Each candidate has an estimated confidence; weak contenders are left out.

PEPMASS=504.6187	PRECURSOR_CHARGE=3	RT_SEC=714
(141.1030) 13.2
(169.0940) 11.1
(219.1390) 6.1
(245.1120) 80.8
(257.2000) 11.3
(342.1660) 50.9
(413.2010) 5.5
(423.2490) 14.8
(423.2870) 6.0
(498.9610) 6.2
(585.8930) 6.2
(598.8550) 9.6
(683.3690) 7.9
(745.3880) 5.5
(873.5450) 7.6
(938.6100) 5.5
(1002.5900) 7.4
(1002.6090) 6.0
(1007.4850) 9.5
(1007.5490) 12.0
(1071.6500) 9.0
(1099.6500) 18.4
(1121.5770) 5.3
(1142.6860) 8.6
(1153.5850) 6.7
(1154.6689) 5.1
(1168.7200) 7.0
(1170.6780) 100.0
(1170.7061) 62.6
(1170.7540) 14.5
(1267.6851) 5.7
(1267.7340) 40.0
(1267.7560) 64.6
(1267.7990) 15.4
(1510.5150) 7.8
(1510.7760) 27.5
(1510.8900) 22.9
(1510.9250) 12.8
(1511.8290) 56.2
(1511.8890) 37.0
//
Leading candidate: APSTM[Oxidation]KIKIIAPPE
Reliability: high, 90%
Mods: oxidation on M5 | Molecular formula: C68H118N16O20S | Error: -5.7 ppm | Bond coverage: 5 of 13 | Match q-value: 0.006 | Measured neutral mass: 1510.834 Da
Fragment ions: 1170.6780 = b11 | 245.1120 = y2 | 342.1660 = y3 | 1267.7340 = b12 | 1099.6500 = b10 | 141.1030 = a2 | 169.0940 = b2 | 1071.6500 = a10 | 1142.6860 = a11 | 745.3880 = b7 | 413.2010 = y4

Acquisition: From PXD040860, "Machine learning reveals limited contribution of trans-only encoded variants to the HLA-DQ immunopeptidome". Derived from Homo sapiens. HLA-DQ-bound peptides were purified with an HLA-DQ-specific antibody from 16 HLA-homozygous B lymphoblastoid cell lines covering 14 frequent HLA-DQ molecules. The data were used to train and evaluate a peptide presentation predictor and to test whether trans-only HLA-DQ alpha/beta variants contribute to the HLA-DQ immunopeptidome. Each cell line's eluate was fractionated by reversed-phase HPLC, and each fraction was run separately. Experimental condition: run type: fraction series; strain: IHW09072; material: HLA-homozygous B lymphoblastoid cells; medium: RPMI with 15% fetal bovine serum and sodium pyruvate; extract: HLA-DQ-bound peptides (SPVL3 antibody affinity eluate); fraction: RP-HPLC fraction 21. Was there a digestion step? No, the peptides were measured without protease treatment. Instrument = TripleTOF 5600.